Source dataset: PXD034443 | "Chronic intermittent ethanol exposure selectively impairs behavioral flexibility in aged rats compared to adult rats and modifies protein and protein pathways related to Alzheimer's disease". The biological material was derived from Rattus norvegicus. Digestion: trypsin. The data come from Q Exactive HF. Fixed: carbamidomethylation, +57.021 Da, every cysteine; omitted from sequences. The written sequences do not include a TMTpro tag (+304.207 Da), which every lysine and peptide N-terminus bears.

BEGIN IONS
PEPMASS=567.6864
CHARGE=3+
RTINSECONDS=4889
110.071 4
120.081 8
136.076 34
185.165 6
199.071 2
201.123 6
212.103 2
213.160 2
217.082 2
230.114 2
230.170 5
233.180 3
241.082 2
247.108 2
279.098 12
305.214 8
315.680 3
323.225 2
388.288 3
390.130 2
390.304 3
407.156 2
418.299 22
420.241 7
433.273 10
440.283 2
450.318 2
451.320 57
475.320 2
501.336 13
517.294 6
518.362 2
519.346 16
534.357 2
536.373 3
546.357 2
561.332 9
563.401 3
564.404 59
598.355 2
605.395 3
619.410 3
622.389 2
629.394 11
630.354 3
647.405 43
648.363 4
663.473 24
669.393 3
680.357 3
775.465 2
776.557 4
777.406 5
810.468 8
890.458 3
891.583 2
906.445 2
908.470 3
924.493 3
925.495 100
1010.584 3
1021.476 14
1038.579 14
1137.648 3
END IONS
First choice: LTQYDIVIK 0.99
Modifications: only the fixed ones; Molecular formula: C67[13C]14H135N13[15N]4O21; Calculated monoisotopic mass: 1700.0370 Da; Protein match: Inter-alpha-trypsin inhibitor heavy chain H1 (Itih1, B2RYM3); Protein positions: 166-174; Species: Rattus norvegicus; Observed mass: 1700.037 Da
Fragment matches:
| m/z | ion |
|---|---|
| 451.320 | y1 |
| 564.404 | y2 |
| 663.473 | y3 |
| 776.557 | y4 |
| 891.583 | y5 |
| 418.299 | b1 |
| 519.346 | b2 |
| 647.405 | b3 |
| 810.468 | b4 |
| 925.495 | b5 |
| 1038.579 | b6 |
| 1137.648 | b7 |
| 501.336 | b2-H2O |
| 629.394 | b3-H2O |
| 908.470 | b5-NH3 |
| 390.304 | a1 |
| 619.410 | a3 |
| 1010.584 | a6 |
| 185.165 | int(IV-CO) |
| 212.103 | int(TQ-H2O) |
| 213.160 | int(IV) |
| 230.114 | int(TQ) |
| 279.098 | int(YD) |
| 407.156 | int(QYD) |
| 136.076 | imm. Y |
| 305.214 | intact tag |